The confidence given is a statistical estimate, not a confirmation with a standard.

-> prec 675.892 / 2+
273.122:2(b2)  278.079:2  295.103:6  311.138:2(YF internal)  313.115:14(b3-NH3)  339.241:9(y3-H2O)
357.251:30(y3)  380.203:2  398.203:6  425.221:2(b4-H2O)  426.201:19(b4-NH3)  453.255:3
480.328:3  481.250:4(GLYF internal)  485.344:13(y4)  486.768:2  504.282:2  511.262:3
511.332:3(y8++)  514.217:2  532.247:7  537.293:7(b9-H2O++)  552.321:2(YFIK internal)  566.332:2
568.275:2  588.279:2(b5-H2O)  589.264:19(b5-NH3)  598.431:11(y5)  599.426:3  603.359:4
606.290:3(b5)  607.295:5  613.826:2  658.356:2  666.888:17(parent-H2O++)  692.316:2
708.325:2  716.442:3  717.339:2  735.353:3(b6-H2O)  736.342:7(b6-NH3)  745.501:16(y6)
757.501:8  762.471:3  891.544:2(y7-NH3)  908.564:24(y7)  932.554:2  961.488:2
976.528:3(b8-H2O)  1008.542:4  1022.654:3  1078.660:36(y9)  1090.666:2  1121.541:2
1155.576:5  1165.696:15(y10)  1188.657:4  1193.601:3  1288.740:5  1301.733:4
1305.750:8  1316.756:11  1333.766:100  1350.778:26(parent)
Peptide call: [Carbamidomethyl]-QSGLYFIKPLK - uncertain

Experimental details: The sample originates from Homo sapiens. Proteins were proteolysed with trypsin. MS instrument: maXis.